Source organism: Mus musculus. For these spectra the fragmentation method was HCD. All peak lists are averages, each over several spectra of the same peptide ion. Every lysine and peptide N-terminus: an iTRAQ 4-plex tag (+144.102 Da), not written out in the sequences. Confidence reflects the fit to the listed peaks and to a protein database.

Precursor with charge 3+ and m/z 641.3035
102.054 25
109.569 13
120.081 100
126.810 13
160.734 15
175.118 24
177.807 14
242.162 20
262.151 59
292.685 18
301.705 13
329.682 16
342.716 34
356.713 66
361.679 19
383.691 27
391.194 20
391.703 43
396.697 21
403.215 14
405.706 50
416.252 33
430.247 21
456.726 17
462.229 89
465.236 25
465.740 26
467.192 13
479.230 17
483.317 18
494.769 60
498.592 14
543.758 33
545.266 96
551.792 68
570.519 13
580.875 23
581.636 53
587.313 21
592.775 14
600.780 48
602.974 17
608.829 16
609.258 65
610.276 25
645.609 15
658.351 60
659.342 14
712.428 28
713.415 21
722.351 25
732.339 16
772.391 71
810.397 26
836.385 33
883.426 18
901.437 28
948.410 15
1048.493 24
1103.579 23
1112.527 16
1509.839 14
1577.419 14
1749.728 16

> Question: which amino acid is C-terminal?
That is arginine (R).

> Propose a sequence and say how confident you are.
RLS[Phospho]TQFENLM[Oxidation]AESR
Confidence: good, 95%
Close rivals: n/a

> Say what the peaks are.
120.081 [imm(F)], 545.266 [y5-CH4SO+], 462.229 [y4+], 772.391 [y7-CH4SO+], 551.792 [b8-H3PO4++], 356.713 [b5-H3PO4++], 609.258 [y5+], 658.351 [y6-CH4SO+], 494.769 [b7-H3PO4++], 262.151 [y2+], 405.706 [b5++], 600.780 [b8++], 836.385 [y7+], 543.758 [b7++], 712.428 [b5-H3PO4+], 901.437 [y8-CH4SO+], 810.397 [b5+], 102.054 [imm(E)], 722.351 [y6+], 1048.493 [y9-CH4SO+], 175.118 [y1+], 430.247 [b6-H3PO4++], 396.697 [b5-H2O++], 242.162 [b3-H3PO4++], 391.194 [y3+], 361.679 [y6++], 292.685 [b4-H3PO4++], 483.317 [b3-H3PO4+], 479.230 [b6++], 329.682 [y6-CH4SO++], 948.410 [y8-NH3+]

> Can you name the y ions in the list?
y1, y2, y3, y4, y5, y6 and y7.